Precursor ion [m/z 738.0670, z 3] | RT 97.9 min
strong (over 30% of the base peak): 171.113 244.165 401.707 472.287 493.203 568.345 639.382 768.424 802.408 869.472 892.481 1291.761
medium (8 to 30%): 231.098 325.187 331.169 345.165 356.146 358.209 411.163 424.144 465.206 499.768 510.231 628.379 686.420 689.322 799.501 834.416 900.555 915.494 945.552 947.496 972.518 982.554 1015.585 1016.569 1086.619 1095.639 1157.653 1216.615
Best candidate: no confident match

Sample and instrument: The sample analysed here came from Mus musculus. Protein cleavage by trypsin. MS/MS acquired on Q Exactive Plus.